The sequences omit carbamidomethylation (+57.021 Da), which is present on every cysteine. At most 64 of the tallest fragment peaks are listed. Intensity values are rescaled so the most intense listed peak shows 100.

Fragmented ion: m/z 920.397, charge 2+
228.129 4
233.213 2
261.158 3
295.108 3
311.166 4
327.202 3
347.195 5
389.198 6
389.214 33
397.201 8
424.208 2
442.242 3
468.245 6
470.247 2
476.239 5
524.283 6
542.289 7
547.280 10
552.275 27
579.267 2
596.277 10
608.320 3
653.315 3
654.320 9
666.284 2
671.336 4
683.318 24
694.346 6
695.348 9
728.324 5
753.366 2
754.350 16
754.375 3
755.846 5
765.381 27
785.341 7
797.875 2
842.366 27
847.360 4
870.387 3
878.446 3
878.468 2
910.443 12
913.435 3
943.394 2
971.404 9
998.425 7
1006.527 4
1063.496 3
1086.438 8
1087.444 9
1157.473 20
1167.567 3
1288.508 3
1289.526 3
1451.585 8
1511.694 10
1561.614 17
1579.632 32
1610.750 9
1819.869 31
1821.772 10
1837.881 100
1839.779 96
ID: FLQYMADEGGMEASYK
How sure: near certain
Molecular formula: C81H118N18O27S2
Backbone bonds with an ion: 11 of 15
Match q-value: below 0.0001
Precursor neutral mass: 1838.779 Da
Order not fixed by the main ion series: F1-L2, M11-E12, S14-K16
Assigned peaks:
1839.779: precursor
389.214: b3
1579.632: y14
552.275: b4
842.366: y8
683.318: b5
1157.473: y11
1561.614: y14-H2O
754.350: b6
1087.444: y10 13C
971.404: y9
397.201: y3
1086.438: y10
1451.585: y13
785.341: y7
998.425: b8
468.245: y4
524.283: a4
728.324: y6
1288.508: y12
261.158: b2
666.284: b5-NH3
579.267: y5-H2O
Probable co-eluting peptide: INVNTECQLAFAEATR, charge 2, m/z 918.94; its peaks: b3 327.202, b5 542.289, y5 547.280, b6 671.336, y6 694.346, y7 765.381, y8 878.468, y9 1006.527

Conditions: The protease here was trypsin.